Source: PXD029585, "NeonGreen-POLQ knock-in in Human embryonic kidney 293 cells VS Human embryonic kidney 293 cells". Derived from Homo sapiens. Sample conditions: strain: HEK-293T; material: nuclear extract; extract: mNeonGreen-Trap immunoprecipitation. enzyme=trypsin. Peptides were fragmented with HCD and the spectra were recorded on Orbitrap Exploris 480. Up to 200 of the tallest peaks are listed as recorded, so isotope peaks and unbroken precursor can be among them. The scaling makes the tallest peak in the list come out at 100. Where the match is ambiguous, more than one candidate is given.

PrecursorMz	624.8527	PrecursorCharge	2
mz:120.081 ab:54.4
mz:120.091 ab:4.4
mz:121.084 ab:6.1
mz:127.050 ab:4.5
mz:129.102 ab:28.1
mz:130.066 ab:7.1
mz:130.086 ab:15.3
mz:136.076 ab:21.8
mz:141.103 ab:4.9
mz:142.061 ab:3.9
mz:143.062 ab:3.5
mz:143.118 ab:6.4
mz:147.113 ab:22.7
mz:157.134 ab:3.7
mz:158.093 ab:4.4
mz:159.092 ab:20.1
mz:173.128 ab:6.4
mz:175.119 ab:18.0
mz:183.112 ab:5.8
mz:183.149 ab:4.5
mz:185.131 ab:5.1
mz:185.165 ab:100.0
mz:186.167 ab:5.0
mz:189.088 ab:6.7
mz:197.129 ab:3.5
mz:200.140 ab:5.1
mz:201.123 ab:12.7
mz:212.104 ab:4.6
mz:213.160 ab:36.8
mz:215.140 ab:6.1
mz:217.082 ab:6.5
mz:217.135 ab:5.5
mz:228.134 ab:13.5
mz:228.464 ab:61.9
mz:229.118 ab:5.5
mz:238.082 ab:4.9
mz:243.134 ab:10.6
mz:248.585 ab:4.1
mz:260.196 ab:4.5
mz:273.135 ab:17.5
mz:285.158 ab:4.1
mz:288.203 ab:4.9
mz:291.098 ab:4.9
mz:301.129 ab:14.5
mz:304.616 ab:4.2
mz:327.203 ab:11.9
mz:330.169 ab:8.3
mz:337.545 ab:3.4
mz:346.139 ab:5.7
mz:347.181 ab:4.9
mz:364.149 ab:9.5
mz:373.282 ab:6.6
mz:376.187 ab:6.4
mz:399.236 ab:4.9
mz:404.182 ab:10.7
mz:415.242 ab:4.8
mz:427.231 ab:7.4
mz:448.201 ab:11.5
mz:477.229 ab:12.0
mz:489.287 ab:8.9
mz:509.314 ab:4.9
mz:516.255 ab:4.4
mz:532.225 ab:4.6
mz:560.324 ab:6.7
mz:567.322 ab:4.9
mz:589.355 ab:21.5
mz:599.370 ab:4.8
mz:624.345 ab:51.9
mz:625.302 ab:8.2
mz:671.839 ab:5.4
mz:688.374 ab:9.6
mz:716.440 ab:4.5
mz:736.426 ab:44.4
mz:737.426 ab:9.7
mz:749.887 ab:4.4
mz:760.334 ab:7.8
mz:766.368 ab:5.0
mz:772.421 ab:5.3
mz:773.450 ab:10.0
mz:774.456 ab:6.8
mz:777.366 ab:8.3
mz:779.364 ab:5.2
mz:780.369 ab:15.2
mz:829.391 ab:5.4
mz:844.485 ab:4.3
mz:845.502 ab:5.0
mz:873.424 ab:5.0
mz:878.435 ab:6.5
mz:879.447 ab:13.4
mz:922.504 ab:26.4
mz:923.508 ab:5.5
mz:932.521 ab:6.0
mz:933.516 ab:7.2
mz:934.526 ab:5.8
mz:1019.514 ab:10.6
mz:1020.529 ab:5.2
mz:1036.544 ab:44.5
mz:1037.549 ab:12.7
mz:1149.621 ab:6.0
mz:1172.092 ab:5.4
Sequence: VLNWFSELIK (99%)
Formula: C61H93N13O15
Error: -0.4 ppm
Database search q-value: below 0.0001
Protein: Zinc finger protein 680 (ZNF680, Q8NEM1)
Position in protein: 218-227
Neutral mass: 1247.691 Da
Residues the ladder does not order: S6-E7
What each peak is: y1 147.113; y2 260.196; y3 373.282; y5 589.355; y6 736.426; y7 922.504; y8 1036.544; y9 1149.621; b2 213.160; b3 327.203; y1-H2O 129.102; y1-NH3 130.086; y8-NH3 1019.514; a2 185.165; int. SE-CO 189.088; int. LN-CO 200.140; int. EL-CO 215.140; int. SE 217.082; int. LN 228.134; int. EL 243.134; int. NW-CO 273.135; int. NW 301.129; int. SEL 330.169; int. FSE-H2O 346.139; int. FSE 364.149; int. NWF 448.201; F immonium 120.081; W immonium 159.092; F immonium isotope 121.084; a2 isotope 186.167; y6 isotope 737.426; y7 isotope 923.508; y8 isotope 1037.549